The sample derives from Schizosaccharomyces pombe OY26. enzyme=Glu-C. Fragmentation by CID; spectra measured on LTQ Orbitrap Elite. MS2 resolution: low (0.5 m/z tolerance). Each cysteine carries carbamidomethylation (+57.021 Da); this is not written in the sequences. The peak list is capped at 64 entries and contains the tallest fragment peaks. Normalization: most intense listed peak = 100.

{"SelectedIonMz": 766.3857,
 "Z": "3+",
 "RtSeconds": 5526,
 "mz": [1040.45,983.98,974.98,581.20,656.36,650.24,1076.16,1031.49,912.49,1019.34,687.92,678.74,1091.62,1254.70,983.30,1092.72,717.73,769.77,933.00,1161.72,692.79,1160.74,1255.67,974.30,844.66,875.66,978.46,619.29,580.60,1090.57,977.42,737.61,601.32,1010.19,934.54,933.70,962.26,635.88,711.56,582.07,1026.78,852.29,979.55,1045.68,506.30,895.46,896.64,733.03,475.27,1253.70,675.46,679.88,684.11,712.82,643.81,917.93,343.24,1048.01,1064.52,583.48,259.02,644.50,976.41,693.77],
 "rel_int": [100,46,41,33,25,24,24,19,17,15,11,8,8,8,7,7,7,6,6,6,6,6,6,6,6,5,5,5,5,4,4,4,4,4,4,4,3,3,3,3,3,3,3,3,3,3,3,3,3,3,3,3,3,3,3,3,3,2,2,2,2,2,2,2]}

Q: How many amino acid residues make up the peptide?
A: Number of residues: 21.

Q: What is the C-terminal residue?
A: Glutamate [E].

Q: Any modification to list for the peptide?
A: No modifications to list.

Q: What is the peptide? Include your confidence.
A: IFVDPRTIGHSVTNPDDTIAE
ID confidence: confident, 99%
Alternative assignments: none found

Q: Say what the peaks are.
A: {"1019.34": "y19 2+", "475.27": "b4", "875.66": "b16 2+", "933.00": "b17 2+", "983.98": "b18 2+", "656.36": "b18 3+", "1040.45": "b19 2+", "687.92": "b19-H2O 3+", "650.24": "y12 2+ or b18-H2O 3+", "1031.49": "b19-NH3 2+ or b19-H2O 2+"}

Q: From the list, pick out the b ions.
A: b4, b16, b17, b18 and b19.

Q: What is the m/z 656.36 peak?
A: m/z 656.36 corresponds to b18 3+, i.e. the first 18 residues (IFVDPRTIGHSVTNPDDT), charge 3+.

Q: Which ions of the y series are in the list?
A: y19.